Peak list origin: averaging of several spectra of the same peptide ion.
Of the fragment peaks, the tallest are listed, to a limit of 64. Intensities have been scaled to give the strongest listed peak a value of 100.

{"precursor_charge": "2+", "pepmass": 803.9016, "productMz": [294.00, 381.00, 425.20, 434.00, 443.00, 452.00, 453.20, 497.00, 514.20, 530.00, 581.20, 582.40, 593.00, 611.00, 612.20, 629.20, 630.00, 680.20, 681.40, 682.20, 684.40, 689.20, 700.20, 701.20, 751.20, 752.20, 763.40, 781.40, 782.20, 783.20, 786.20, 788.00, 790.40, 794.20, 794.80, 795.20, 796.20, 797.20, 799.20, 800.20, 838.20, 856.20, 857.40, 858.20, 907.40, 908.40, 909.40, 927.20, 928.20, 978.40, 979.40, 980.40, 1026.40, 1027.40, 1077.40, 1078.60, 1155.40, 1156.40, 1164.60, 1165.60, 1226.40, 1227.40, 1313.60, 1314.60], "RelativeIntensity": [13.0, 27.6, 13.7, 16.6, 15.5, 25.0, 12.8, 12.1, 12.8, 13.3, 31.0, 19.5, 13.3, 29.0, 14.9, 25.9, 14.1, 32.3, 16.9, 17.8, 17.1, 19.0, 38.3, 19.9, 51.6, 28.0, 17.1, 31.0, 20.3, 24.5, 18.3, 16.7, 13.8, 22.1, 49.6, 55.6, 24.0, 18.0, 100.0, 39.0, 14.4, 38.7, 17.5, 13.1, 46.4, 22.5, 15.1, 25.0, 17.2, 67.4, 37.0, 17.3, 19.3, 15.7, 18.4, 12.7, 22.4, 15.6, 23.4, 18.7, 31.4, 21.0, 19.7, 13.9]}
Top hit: DPTESVAVGAVEASFK - confident
Formula: C70H111N17O26
Residues whose order the peaks leave open: D1-E4, F15-K16
Ions assigned:
294.00 → y2
381.00 → y3
434.00 → y4-H2O
443.00 → b4
452.00 → y4
530.00 → b5
581.20 → y5
611.00 → b6-H2O
629.20 → b6
680.20 → y6
682.20 → b7-H2O
700.20 → b7
701.20 → b7 M+1
751.20 → y7
752.20 → y7 M+1
795.20 → p-H2O²⁺
799.20 → b8
800.20 → b8 M+1
838.20 → b9-H2O
856.20 → b9
907.40 → y9
908.40 → y9 M+1
927.20 → b10
928.20 → b10 M+1
978.40 → y10
979.40 → y10 M+1
1026.40 → b11
1027.40 → b11 M+1
1077.40 → y11
1078.60 → y11 M+1
1155.40 → b12
1156.40 → b12 M+1
1164.60 → y12
1165.60 → y12 M+1
1226.40 → b13
1227.40 → b13 M+1
1313.60 → b14
1314.60 → b14 M+1

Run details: The origin of the sample is Danio rerio. Ions fragmented via CID. Low-resolution MS/MS; allow 0.5 m/z on fragment masses.